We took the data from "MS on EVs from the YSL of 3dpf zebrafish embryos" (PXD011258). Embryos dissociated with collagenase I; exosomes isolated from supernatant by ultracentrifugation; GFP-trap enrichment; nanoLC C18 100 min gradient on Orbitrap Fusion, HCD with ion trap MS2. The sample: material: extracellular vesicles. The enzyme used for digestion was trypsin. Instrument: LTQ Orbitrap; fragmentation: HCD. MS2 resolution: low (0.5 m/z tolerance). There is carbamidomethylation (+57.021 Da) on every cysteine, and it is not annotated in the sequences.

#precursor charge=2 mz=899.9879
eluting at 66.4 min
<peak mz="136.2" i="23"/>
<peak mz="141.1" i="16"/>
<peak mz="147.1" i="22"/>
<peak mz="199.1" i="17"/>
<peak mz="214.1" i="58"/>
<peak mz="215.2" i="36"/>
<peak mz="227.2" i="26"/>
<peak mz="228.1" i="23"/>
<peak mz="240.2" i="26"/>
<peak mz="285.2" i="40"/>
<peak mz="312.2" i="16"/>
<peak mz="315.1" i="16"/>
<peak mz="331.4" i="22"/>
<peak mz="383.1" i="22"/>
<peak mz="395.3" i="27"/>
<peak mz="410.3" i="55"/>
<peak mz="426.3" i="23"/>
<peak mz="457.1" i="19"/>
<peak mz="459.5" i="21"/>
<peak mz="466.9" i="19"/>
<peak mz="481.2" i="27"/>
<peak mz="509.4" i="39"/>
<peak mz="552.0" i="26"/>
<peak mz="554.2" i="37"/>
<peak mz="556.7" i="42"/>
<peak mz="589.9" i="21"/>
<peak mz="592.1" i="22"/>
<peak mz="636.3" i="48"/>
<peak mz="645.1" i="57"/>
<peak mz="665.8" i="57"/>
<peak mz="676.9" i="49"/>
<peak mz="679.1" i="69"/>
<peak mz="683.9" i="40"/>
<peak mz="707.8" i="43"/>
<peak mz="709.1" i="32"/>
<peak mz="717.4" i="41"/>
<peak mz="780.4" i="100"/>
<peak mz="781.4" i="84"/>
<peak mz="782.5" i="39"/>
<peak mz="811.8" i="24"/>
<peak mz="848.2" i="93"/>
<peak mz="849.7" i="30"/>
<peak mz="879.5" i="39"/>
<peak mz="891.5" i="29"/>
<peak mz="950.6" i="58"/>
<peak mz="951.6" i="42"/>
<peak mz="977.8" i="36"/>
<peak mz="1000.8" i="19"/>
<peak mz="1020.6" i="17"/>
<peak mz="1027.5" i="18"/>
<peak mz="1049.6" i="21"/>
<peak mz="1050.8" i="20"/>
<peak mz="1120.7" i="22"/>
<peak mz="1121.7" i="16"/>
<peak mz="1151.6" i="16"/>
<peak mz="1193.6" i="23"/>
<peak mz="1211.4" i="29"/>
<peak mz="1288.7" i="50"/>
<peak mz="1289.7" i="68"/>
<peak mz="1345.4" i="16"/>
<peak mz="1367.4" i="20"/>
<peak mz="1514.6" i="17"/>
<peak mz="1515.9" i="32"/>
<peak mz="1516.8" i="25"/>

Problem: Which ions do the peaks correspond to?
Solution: 147.1 (y(1)); 315.1 (y(3)); 554.2 (y(6)); 780.4 (y(8)); 879.5 (y(9)); 950.6 (y(10)); 1049.6 (y(11)); 1120.7 (y(12)); 1288.7 (y(14)); 645.1 (y(14)^2); 214.1 (b(3)); 285.2 (b(4)); 227.2 (y(2)-17); 466.9 (y(10)-18^2); 552.0 (y(12)-18^2); 951.6 (y(10) M+1); 1121.7 (y(12) M+1)

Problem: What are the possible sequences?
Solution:
1) AAAAPEPAAVAVPEPAAAPK, 99%

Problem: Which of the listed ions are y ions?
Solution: y1, y3, y6, y8, y9, y10, y11, y12 and y14.